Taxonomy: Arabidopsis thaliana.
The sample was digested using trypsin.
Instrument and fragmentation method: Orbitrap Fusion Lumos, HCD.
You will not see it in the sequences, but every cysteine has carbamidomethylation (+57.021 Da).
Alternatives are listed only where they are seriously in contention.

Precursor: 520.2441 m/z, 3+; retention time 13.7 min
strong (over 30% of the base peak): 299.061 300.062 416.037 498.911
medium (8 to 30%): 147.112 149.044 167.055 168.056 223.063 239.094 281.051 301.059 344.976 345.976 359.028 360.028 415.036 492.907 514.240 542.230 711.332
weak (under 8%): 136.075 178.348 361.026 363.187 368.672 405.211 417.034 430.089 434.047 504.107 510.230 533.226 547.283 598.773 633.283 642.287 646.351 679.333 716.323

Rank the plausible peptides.
1. HTRPEDM(ox)AEISEK (very strong)

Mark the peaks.
y1 147.112, y3 363.187, b6 2+ 368.672, parent-CH4SO 3+ 498.911, parent-H2O 3+ 514.240, b9-H2O 2+ 533.226, b9 2+ 542.230, b10 2+ 598.773, b11-H2O 2+ 633.283, b11 2+ 642.287, y12-CH4SO 2+ 679.333, y12 2+ 711.332

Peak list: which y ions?
y1, y3 and y12.

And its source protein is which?
Outer envelope protein 61 (OEP61, B7ZWR6), residues 64 to 76 (shared; other genes: 1).

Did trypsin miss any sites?
The peptide contains none.

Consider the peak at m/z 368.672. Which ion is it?
The peak at m/z 368.672 is b6 2+: the first 6 residues (HTRPED), charge 2+.